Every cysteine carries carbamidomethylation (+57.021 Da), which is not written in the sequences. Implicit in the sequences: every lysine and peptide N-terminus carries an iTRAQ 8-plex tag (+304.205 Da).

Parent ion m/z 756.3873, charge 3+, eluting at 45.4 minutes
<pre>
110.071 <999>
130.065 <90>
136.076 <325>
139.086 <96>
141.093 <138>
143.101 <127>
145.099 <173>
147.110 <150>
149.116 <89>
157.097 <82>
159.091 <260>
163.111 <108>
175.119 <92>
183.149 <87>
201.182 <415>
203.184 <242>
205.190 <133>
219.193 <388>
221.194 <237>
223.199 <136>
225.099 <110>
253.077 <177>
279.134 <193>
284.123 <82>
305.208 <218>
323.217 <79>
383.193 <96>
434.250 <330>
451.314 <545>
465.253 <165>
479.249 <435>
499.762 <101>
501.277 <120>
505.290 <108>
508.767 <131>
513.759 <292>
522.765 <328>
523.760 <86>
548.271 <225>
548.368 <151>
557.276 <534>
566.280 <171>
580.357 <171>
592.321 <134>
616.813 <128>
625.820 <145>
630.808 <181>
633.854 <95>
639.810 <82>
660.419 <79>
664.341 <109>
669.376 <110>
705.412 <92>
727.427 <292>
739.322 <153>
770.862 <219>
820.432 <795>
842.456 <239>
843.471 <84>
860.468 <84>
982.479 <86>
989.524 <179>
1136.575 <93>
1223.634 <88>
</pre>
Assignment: EASLDHSSFFDFEK
Confidence: firm, 99%
Other contenders: nothing close
Formula: C89[13C]14H151N23[15N]2O32 | Mass error: +1.5 ppm | Cleavages seen: 13 of 13 | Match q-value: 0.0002 | Protein match: MAM domain-containing protein (C7M84_002001, A0A3R7P9H4) | Residues: 156-169
Explained peaks: y1 = 451.314; y2 = 580.357; y3 = 727.427; y4 = 842.456; y5 = 989.524; y6 = 1136.575; y7 = 1223.634; b1 = 434.250; b2 = 505.290; b3 = 592.321; b4 = 705.412; b5 = 820.432; b6++ = 479.249; b7++ = 522.765; b8++ = 566.280; b9++ = 639.810; b11++ = 770.862; b7-H2O++ = 513.759; b8-H2O++ = 557.276; b9-H2O++ = 630.808; HS internal = 225.099; imm(H) = 110.071

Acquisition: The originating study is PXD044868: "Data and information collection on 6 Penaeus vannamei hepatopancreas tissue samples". Sample source (organism): Penaeus vannamei. Experimental condition: material: hepatopancreas; treatment: white spot syndrome virus infection; time: 12 h post infection. Digestion enzyme: trypsin. Note that the instrument was Q Exactive HF.